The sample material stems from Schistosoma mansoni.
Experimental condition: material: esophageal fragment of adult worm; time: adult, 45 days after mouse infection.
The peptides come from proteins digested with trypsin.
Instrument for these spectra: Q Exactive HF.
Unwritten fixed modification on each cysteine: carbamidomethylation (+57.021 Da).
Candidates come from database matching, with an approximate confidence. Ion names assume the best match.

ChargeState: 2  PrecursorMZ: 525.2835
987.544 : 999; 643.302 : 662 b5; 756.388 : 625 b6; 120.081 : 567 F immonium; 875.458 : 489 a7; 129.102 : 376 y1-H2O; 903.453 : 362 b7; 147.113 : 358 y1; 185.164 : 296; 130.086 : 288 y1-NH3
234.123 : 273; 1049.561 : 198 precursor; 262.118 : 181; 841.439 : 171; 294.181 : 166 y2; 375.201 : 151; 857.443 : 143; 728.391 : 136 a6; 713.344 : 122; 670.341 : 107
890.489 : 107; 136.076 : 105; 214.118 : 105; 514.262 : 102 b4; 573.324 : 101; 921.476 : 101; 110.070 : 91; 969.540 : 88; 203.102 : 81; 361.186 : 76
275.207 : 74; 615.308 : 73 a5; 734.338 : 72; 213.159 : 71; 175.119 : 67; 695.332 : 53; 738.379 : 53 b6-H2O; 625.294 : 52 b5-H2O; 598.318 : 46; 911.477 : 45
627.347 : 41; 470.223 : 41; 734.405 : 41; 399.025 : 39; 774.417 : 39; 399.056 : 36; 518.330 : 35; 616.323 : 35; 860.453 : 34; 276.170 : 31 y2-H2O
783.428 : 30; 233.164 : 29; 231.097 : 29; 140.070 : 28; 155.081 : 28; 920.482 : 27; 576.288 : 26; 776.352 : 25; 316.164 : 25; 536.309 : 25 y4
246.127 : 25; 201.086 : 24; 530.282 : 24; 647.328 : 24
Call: ELRDELFK
Probability: 0.98
PTMs: none
Error: -2.7 ppm
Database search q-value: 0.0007
Source protein: Rab GTPase domain-containing protein (A0A3Q0KDD7)
Position in protein: 144-151
Species: Schistosoma mansoni
Precursor neutral mass: 1048.552 Da
Looks chimeric with: IVNFIPGVTDKDKK, 3+, precursor 525.30. Ions: 213.159 b2; 275.207 y2; 518.330 y4; 734.405 y6; 890.489 y8; 987.544 y9